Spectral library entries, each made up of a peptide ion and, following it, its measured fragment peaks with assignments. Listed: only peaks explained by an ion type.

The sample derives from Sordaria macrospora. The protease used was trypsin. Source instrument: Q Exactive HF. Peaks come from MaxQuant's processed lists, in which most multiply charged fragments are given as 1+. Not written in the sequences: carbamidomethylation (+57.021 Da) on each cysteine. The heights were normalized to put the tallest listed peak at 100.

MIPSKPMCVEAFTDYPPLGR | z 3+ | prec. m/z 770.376
2047.969; 6 [y18-NH3]
1265.618; 16 [y11]
1136.577; 18 [y10]
1065.539; 23 [y9]
918.472; 38 [y8]
817.424; 32 [y7]
702.397; 78 [y6]
701.314; 4 [internal PSKPMC]
688.284; 9 [internal PMCVEA]
617.242; 7 [internal PMCVE]
539.331; 100 [y5]
522.304; 8 [y5-NH3]
442.279; 22 [y4]
389.131; 8 [internal PMC]
313.188; 18 [internal PSK]
261.124; 4 [internal YP]
245.133; 12 [b2]
233.128; 7 [internal YP-CO]
232.141; 5 [y2]
217.137; 78 [a2]
216.135; 9 [internal SK]
185.092; 4 [internal PS]
175.120; 5 [y1]
Probability correct: 0.99